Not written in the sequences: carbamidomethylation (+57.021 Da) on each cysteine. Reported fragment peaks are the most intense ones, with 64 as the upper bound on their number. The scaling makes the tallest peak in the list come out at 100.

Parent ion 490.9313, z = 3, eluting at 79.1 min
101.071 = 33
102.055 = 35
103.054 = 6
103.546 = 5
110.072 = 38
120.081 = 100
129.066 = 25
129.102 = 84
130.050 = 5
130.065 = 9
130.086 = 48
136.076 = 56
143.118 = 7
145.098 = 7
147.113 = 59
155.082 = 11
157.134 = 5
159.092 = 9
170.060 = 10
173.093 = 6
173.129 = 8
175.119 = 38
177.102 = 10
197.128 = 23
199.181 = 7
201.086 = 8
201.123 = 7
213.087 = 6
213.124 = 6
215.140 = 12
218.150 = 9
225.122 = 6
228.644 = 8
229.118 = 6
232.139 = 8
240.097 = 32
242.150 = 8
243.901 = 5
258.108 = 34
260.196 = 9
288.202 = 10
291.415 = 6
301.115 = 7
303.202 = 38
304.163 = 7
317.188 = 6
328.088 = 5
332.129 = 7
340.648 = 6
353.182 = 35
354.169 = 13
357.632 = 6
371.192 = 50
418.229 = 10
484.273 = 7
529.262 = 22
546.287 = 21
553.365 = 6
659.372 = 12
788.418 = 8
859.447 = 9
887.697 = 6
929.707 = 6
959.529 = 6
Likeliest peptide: QELIQAEIQN[Deamidated]GVK
Assignment confidence: confident
Other possibilities: none close
Mods: deamidation on N10
Molecular formula: C63H107N17O23
Monoisotopic mass: 1469.7726 Da
Precursor mass error: -0.3 ppm
Share of listed intensity explained: 50%
Backbone bonds with an ion: 10 of 12
Measured neutral mass: 1469.772 Da
Residues whose order the peaks leave open: Q1-E2, G11-V12
Fragment annotation: 129.102 [y1-H2O+], 147.113 [y1+], 371.192 [b3+], 130.086 [y1-NH3+], 303.202 [y3+], 102.055 [imm E], 353.182 [b3-H2O+], 258.108 [b2+], 101.071 [a1+], 240.097 [b2-H2O+], 529.262 [y5-NH3+], 546.287 [y5+], 354.169 [b3-NH3+], 659.372 [y6+], 418.229 [y4+], 859.447 [y8+], 788.418 [y7+], 484.273 [b4+], 301.115 [QN[Deamidated]G internal]

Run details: The analysed material came from Homo sapiens. The sample: strain: HUVEC (primary human umbilical vein endothelial cells); material: endothelial cells; treatment: interleukin 1-beta; extract: nuclear protein fraction; method: label-free DDA, Q Exactive. The peptides come from proteins digested with trypsin. Fragment ions were generated by HCD.